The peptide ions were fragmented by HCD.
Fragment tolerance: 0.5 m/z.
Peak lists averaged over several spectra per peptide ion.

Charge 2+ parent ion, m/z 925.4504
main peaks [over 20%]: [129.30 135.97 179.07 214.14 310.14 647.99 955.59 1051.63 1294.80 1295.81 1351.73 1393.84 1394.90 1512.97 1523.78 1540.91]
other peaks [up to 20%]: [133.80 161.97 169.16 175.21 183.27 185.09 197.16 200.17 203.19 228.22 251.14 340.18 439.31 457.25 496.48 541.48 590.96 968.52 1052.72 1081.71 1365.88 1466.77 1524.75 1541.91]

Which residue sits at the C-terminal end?
C (cysteine).

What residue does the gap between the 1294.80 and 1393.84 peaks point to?
Measured gap 99.04 versus residue mass 99.07: a match to valine (V).

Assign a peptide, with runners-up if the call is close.
VNLGDSNVRPLEVFMC[+57.0215]
Estimated confidence: 99%

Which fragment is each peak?
y1 at 179.07, b12 at 1294.80, y2 at 310.14, b2 at 214.14, y13 at 1523.78, b9 at 955.59, b13 at 1393.84, b12^2+ at 647.99, b14 at 1540.91, b12 iso1 at 1295.81, y8 at 1051.63, y11 at 1351.73, b13 iso1 at 1394.90, y3 at 457.25, a13 at 1365.88, y13 iso1 at 1524.75, b14 iso1 at 1541.91, b2-NH3 at 197.16, y3-H2O at 439.31, y12 at 1466.77

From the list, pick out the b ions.
b2, b9, b12, b13 and b14.